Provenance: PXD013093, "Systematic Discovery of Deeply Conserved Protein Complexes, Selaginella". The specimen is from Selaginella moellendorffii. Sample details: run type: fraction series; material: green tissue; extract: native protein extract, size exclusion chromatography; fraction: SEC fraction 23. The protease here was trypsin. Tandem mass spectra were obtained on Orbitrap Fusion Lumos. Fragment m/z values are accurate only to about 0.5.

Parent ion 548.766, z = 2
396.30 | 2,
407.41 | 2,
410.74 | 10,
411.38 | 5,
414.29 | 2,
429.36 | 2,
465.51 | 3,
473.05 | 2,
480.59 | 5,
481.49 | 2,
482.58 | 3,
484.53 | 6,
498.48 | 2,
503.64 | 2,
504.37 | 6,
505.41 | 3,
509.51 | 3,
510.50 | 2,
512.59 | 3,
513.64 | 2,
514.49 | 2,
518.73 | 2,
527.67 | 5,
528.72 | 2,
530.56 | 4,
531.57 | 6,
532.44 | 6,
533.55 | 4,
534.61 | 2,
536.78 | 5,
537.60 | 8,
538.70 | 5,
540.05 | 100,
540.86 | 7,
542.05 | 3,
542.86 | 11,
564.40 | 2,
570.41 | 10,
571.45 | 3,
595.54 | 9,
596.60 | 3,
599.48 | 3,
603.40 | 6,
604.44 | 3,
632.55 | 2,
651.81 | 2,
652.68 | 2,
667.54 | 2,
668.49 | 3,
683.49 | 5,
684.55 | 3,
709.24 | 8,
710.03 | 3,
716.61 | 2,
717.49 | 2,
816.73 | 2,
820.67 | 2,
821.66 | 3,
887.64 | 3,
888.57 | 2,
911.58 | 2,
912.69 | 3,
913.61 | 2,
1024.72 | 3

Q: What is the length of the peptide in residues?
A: The peptide has 8 residues.

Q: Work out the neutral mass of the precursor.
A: 1095.517 Da, where the mass equals 2 times (m/z − 1.00728).

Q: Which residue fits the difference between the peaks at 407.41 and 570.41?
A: Observed difference: 163.00. Matching residue: tyrosine (Y). Residue mass: 163.06.

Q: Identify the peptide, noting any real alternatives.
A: EFHIYMTR, high, 98%

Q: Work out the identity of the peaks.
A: 396.30 = b3-H2O; 407.41 = y3; 410.74 = y6²⁺; 509.51 = b4-H2O; 540.05 = prec-H2O²⁺; 570.41 = y4; 571.45 = y4 iso1; 683.49 = y5; 684.55 = y5 iso1; 821.66 = b6

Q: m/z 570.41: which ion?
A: m/z 570.41, ion y4, the last 4 residues (YMTR), charge 1+.